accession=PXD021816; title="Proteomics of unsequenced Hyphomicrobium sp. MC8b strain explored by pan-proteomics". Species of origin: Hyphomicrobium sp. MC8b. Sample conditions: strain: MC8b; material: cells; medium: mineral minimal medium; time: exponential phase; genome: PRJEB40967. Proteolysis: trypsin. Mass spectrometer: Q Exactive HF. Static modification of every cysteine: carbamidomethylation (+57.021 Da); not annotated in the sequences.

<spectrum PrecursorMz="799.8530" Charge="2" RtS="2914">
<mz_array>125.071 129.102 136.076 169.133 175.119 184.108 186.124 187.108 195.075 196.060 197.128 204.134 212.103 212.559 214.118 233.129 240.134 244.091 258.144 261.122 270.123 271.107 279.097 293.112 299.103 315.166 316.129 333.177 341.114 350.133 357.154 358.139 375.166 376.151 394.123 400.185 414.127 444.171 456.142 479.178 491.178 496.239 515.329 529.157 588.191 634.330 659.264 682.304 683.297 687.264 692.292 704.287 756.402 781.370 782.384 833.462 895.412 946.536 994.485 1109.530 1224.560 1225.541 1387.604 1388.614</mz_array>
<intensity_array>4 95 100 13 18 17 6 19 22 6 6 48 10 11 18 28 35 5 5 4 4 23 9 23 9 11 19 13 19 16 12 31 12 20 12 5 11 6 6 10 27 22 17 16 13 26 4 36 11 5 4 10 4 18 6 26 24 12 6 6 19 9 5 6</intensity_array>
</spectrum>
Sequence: NPYDDVNVGEYEKG
Match confidence: 99%
Modifications: none
Intensity explained: 62%
Bond coverage: 9 of 13
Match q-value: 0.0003
Residues whose order the peaks leave open: N1-P2, G9-E10, K13-G14
Ions assigned: Y immonium = 136.076 | y_2 = 204.134 | y_6 = 682.304 | int. EK-H2O = 240.134 | b_3-NH3 = 358.139 | int. PY-CO = 233.129 | int. PYDD = 491.178 | y_8 = 895.412 | int. EY = 293.112 | y_4 = 496.239 | b_2-NH3 = 195.075 | int. PYD = 376.151 | y_2-NH3 = 187.108 | int. VN = 214.118 | y_7 = 781.370 | a_2 = 184.108 | int. GEY = 350.133 | b_5-NH3 = 588.191 | y_3 = 333.177 | b_3 = 375.166 | int. YDD = 394.123 | b_3-H2O = 357.154 | y_3-H2O = 315.166 | b_6 = 704.287 | b_2 = 212.103 | int. GEYE = 479.178 | int. YD = 279.097 | int. DDVN = 444.171 | y_2-H2O = 186.124 | y_9 = 994.485 | y_12 13C = 1388.614 | b_6-NH3 = 687.264 | int. NVGE = 400.185 | y_12 = 1387.604 | int. EK = 258.144 | int. PY = 261.122